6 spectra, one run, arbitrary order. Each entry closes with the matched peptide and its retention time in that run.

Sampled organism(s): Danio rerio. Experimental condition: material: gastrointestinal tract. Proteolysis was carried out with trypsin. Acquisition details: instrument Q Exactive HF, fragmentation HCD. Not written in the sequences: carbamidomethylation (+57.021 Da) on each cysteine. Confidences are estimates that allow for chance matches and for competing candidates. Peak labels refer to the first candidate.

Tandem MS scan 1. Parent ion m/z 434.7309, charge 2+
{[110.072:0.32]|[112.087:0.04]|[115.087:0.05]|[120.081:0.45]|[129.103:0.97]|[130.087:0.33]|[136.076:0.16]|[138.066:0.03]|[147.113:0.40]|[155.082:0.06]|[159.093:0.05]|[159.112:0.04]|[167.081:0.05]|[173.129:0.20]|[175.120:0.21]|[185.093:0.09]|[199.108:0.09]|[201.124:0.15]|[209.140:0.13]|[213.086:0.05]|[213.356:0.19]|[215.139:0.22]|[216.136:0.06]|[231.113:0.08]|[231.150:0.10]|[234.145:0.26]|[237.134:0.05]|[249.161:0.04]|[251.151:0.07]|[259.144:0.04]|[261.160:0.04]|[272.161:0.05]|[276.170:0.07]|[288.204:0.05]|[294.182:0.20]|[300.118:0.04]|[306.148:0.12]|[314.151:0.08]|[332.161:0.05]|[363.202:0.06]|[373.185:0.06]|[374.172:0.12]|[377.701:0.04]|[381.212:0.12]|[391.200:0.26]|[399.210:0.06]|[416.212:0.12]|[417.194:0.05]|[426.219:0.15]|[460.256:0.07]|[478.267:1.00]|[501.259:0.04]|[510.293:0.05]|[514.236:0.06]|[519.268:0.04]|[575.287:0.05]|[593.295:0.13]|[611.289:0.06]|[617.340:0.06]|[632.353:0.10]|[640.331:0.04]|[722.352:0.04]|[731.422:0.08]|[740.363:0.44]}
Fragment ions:
ion	m/z
y4	478.267
y1-18	129.103
immonium F	120.081
y6	740.363
y1	147.113
y1-17	130.087
b3	391.200
y2	294.182
precursor-17^2+	426.219
y5	593.295
b3-17	374.172
y3	381.212
int. PS	185.093
int. PSF-18	314.151
b2	276.170
y4-18	460.256
a3	363.202
b3-18	373.185
int. PS-18	167.081
b5	575.287
int. PSF	332.161
int. DP	213.086
b2-17	259.144
b6	722.352
int. DPS	300.118
Ranked matches:
  KFDPSFK (99%)
Retention time: 14.4 min

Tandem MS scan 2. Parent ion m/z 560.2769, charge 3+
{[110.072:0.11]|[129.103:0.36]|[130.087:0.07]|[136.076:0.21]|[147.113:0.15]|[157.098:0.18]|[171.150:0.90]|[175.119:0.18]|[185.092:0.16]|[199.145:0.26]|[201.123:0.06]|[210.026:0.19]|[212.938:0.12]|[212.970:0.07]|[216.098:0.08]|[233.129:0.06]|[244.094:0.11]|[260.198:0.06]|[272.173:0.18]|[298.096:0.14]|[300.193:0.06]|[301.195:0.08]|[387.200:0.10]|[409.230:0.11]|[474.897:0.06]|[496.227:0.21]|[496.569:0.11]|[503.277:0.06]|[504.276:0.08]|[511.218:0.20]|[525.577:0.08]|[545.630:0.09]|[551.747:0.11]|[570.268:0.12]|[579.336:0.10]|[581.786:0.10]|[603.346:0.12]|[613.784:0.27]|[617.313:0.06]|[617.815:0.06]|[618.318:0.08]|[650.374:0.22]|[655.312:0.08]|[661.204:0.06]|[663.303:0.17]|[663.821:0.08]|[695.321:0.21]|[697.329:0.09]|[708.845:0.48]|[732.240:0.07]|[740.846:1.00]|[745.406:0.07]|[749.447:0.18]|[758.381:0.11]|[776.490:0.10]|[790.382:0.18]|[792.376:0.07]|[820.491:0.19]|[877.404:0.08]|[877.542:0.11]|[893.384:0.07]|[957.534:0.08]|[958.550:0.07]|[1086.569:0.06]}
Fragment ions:
ion	m/z
y13^2+	740.846
a2	171.150
y13-64^2+	708.845
b2	199.145
y6	650.374
b13-18^2+	695.321
y8	820.491
y7	749.447
y2	272.173
y14^2+	790.382
y1	175.119
y3	409.230
y14-64^2+	758.381
immonium H	110.072
y5	579.336
y12^2+	697.329
y9	957.534
y11^2+ 2nd isotope	618.318
y10	1086.569
y11^2+ isotope	617.815
y11^2+	617.313
Ranked matches:
  VVSCM(+15.99)EHAVAAVHPR (99%)
Retention time: 11.2 min

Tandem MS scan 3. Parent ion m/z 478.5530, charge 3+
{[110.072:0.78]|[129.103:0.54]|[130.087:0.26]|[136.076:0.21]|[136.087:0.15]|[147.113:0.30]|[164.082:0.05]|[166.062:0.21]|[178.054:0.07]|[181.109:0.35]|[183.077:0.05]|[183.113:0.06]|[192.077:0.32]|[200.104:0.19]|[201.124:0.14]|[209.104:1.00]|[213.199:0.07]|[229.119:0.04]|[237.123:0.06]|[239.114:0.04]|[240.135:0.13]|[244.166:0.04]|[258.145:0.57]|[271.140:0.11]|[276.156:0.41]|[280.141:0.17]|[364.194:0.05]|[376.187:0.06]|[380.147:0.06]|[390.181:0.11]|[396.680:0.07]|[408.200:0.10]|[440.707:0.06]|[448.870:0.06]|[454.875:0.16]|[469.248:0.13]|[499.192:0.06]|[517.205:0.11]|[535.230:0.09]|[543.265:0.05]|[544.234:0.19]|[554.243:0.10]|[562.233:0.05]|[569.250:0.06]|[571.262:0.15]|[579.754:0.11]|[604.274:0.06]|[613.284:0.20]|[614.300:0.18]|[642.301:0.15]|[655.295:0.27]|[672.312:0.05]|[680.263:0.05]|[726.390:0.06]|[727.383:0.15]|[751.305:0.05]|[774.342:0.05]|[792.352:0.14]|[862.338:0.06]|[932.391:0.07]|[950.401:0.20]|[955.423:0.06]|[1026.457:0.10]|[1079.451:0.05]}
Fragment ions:
ion	m/z
b2	209.104
immonium H	110.072
y2-18	258.145
y1-18	129.103
y2	276.156
a2	181.109
y1	147.113
y5	655.295
y1-17	130.087
immonium Y	136.076
y10^2+	613.284
int. AQ	200.104
b3	280.141
y11^3+	454.875
b6	642.301
y6	792.352
b10^2+	579.754
int. AQA	271.140
int. HTYD	517.205
b7^2+	390.181
y8	1026.457
y4	554.243
b4	408.200
y6^2+	396.680
y7	955.423
y9-17^2+	569.250
b8^2+	440.707
y10-18^2+	604.274
int. TYD	380.147
y6-18	774.342
int. HT	239.114
Ranked matches:
  AHAQAYHTYDEK (99%)
Retention time: 7.6 min

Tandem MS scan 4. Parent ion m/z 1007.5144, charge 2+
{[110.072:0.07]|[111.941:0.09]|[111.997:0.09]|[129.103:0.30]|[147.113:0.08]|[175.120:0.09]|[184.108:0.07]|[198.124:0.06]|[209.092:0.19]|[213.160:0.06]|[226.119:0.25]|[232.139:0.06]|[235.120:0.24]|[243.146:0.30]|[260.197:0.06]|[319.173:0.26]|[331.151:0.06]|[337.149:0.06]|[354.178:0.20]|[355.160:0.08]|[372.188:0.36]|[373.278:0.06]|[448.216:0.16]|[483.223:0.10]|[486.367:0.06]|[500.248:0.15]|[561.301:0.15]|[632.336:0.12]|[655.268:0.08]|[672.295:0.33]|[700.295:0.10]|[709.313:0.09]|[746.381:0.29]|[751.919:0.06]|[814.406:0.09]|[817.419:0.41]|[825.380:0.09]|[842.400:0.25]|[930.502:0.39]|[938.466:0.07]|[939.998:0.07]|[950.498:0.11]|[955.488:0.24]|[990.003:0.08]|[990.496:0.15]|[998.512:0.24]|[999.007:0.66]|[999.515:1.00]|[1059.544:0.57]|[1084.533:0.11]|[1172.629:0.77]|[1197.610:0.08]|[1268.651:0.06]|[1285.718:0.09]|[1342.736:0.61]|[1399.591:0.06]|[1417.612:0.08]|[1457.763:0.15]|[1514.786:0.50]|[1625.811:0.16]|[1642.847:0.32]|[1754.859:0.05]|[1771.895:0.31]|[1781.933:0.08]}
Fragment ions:
ion	m/z
precursor-17^2+ isotope	999.515
y11	1172.629
precursor-17^2+	999.007
y13	1342.736
y10	1059.544
y15	1514.786
y8	817.419
y9	930.502
b3	372.188
b6	672.295
y16	1642.847
y17	1771.895
b2	243.146
y7	746.381
y3	319.173
b8	842.400
b2-17	226.119
b9	955.488
precursor-18^2+	998.512
b3-18	354.178
y4	448.216
y16-17	1625.811
y14	1457.763
y5	561.301
b4	500.248
y6	632.336
y18^2+	950.498
b10	1084.533
b4-17	483.223
b8-17	825.380
y1	175.120
y12	1285.718
a8	814.406
b11	1197.610
b6-17	655.268
b3-17	355.160
b9-17	938.466
y2	232.139
b12	1268.651
y17-17	1754.859
Ranked matches:
  NKEQGDGIIELANALESGR (99%)
Retention time: 71.1 min

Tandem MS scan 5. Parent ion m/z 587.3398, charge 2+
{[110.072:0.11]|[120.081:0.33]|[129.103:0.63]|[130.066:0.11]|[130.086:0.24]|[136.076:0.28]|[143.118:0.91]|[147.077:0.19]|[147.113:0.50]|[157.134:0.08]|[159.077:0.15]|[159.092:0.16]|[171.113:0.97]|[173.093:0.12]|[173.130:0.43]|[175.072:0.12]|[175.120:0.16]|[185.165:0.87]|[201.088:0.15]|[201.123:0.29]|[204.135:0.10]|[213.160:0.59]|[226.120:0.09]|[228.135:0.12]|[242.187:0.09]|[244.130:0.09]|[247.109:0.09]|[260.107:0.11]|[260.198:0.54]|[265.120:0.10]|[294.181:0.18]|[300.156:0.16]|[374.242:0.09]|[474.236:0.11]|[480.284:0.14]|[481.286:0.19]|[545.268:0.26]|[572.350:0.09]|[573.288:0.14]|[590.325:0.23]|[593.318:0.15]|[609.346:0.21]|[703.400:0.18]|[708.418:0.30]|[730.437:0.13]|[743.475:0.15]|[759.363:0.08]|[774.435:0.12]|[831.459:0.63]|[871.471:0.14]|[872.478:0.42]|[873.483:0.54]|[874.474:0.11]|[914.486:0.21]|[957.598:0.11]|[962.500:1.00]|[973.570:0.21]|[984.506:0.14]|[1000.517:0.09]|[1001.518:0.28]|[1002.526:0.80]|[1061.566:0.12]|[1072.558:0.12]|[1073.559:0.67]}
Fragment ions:
ion	m/z
y1-18	129.103
y2	260.198
y1	147.113
a2	173.130
b2	201.123
y1-17	130.086
b8	914.486
b5	573.288
y6	730.437
y2-18	242.187
Ranked matches:
  SLDKEILDLK (99%)
Further peaks fit a co-eluting peptide: IVMGAITDAVGK, charge 2, m/z 587.83; its peaks: y2 204.135, b2 213.160, y4 374.242, y7 703.400, y8 774.435, y9 831.459, y10 962.500, y11 1061.566
Retention time: 46.7 min

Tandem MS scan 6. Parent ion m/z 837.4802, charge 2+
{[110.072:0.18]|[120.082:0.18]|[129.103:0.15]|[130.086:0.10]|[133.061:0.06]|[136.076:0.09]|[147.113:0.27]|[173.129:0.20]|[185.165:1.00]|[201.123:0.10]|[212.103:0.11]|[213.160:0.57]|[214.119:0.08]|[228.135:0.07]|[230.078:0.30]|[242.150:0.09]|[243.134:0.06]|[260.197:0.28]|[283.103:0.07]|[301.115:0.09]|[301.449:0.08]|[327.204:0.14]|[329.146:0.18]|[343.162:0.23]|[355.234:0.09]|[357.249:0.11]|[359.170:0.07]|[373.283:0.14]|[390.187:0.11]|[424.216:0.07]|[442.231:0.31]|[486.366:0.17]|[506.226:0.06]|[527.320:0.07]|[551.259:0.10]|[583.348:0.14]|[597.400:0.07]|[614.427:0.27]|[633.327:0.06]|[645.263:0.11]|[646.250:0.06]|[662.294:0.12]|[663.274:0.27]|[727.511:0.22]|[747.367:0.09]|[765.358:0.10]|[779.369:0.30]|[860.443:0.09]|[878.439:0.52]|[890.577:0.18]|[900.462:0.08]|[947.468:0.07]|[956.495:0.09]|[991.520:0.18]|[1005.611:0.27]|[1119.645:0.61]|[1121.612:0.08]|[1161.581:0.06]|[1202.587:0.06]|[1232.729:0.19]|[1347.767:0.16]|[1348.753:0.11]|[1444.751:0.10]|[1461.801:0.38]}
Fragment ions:
ion	m/z
a2	185.165
y9	1119.645
b2	213.160
y12	1461.801
b4	442.231
int. ND	230.078
y2	260.197
y8	1005.611
y5	614.427
y1	147.113
int. NDL	343.162
y6	727.511
y10	1232.729
int. VND	329.146
y7	890.577
y4	486.366
y11	1347.767
y1-18	129.103
y3	373.283
b3	327.204
y1-17	130.086
immonium Y	136.076
int. IQL	355.234
int. IQ	242.150
int. VN	214.119
int. LN	228.135
y5-17	597.400
b4-18	424.216
int. LNDY	506.226
Ranked matches:
  IVNDLNDYIQLIIK (99%)
Retention time: 73.9 min